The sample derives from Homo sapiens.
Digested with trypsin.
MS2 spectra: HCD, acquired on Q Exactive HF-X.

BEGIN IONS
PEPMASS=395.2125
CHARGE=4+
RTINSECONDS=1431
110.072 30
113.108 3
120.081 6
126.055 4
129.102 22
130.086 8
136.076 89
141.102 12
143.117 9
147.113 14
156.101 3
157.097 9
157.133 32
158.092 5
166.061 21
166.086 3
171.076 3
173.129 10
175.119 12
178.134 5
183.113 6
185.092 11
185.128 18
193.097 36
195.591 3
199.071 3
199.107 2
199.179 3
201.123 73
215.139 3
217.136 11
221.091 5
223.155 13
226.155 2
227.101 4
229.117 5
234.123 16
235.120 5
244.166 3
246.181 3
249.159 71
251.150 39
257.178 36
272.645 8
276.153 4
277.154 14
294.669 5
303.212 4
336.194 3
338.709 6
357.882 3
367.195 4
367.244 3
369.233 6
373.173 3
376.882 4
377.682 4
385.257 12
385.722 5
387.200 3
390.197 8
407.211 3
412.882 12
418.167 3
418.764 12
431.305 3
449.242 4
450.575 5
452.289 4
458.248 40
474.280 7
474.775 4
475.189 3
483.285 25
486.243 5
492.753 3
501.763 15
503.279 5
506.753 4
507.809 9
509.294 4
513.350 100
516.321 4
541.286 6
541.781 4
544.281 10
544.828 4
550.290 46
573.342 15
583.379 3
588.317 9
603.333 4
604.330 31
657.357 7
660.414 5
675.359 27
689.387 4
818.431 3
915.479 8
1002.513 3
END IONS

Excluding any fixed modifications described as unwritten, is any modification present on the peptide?
No, there is none to report.

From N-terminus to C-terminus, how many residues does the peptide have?
13 residues long.

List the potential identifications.
DLLHPSPEEEKRK
Confidence: 99%
Other candidates: none found

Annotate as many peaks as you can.
201.12 a2
550.29 y9++
458.25 y7++
110.07 Imm-H
675.36 y11++
129.10 y1-H2O
501.76 y8++
147.11 y1
412.88 y10+++
130.09 y1-NH3
915.48 y7
541.29 y9-H2O++
229.12 b2
450.58 y11+++
303.21 y2
367.20 y9+++
689.39 y5
449.24 y7-H2O++
541.78 y9-NH3++
431.31 y3
336.19 y5-H2O++
1002.51 y8
492.75 y8-H2O++
818.43 y6

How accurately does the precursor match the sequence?
The computed m/z is 395.2125; the error is therefore 0.0 ppm.

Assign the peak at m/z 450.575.
The m/z 450.575 peak is y11+++, meaning the last 11 residues (LHPSPEEEKRK), charge 3+.

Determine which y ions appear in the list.
y1, y2, y3, y5, y6, y7, y8, y9, y10 and y11.

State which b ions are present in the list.
b2.